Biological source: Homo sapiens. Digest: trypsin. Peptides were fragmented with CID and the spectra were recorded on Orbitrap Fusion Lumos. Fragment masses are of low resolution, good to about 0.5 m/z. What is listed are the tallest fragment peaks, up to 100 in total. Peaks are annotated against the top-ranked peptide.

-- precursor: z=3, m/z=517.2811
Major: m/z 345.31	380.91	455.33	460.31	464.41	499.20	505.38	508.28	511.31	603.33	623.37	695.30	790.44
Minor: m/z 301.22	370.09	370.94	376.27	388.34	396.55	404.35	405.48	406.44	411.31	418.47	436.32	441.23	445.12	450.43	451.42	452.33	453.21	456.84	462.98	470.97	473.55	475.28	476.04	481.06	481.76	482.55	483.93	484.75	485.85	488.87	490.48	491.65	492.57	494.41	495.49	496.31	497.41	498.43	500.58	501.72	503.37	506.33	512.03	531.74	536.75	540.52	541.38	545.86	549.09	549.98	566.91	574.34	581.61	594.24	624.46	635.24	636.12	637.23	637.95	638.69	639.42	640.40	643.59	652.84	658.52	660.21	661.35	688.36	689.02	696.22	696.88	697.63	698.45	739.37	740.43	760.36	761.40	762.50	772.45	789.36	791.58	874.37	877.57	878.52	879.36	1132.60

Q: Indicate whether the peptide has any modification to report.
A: Yes, record a TMTpro tag on the N-terminus.

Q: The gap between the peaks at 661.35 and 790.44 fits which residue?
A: The residue matching the gap of 129.09 is glutamate (E), residue mass 129.04.

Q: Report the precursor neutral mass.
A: Take the m/z, subtract 1.00728, multiply what remains by 3, and you get 1548.821 Da.

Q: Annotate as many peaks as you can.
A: 511.31 -> parent-H2O^3 | 623.37 -> y5 | 464.41 -> b6^2 | 380.91 -> y6^2 | 508.28 -> y9-H2O^2 | 790.44 -> b5 | 603.33 -> b8^2 | 460.31 -> y4 | 455.33 -> b6-H2O^2 | 345.31 -> y3 | 661.35 -> b4 | 418.47 -> b1 | 545.86 -> b7^2 | 760.36 -> y6 | 688.36 -> b10^2 | 624.46 -> y5 M+1 | 574.34 -> b3 | 791.58 -> b5 M+1 | 761.40 -> y6 M+1 | 1132.60 -> y10

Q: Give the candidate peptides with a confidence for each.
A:
#1 (tmtpro)-IVGSEHYDVAR (99%)

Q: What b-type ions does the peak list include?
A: b1, b3, b4, b5, b6, b7, b8 and b10.

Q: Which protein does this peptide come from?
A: ATP synthase F(1) complex subunit beta, mitochondrial (ATP5F1B, P06576), residues 412 to 422.

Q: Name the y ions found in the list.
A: y3, y4, y5, y6 and y10.